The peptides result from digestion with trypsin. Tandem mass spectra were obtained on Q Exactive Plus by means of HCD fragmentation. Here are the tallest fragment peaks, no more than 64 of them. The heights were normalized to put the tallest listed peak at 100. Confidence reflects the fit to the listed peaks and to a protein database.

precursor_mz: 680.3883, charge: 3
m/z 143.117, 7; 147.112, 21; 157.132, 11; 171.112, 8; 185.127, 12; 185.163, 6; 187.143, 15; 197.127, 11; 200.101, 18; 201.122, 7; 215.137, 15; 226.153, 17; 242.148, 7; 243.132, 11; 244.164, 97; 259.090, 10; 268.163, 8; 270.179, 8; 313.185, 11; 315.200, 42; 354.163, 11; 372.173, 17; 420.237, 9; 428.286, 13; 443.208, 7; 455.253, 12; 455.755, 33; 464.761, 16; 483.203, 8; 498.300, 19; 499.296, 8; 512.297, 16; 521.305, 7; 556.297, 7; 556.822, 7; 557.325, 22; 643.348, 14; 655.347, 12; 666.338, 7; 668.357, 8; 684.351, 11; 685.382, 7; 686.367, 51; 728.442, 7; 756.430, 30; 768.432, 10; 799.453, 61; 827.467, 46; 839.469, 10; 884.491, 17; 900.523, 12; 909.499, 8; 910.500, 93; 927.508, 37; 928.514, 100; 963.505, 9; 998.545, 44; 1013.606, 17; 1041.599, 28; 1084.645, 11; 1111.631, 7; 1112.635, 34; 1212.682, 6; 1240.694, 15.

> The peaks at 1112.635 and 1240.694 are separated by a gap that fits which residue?
Taking the difference yields 128.059, in agreement with glutamine (Q), residue mass 128.059.

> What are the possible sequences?
AAISRGSLATLAQLEELAPK (high)

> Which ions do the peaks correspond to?
b10+ (928.514), y2+ (244.164), b10-H2O+ (910.500), y7+ (799.453), y6+ (686.367), b9+ (827.467), y9+ (998.545), y3+ (315.200), y8+ (927.508), b12+ (1112.635), b10-H2O++ (455.755), b8+ (756.430), b11+ (1041.599), y5+ (557.325), y1+ (147.112), internal AQ (200.101), internal LEE (372.173), a11+ (1013.606), y2-H2O+ (226.153), b11-H2O++ (512.297), b10++ (464.761), b13+ (1240.694), internal TL (215.137), internal TL-CO (187.143), b7+ (643.348), y4+ (428.286), a10+ (900.523), internal AI (185.127), y8-H2O++ (455.253), internal TL-H2O (197.127), a12+ (1084.645), internal LE (243.132), internal LEE-H2O (354.163), internal LAQ (313.185), internal AI-CO (157.132), internal EE (259.090), y8-H2O+ (909.499), b5+ (499.296), y6-H2O+ (668.357), internal IS (201.122), b11++ (521.305), y10+ (1111.631), internal EELA (443.208), internal QL (242.148), b12++ (556.822), y11+ (1212.682)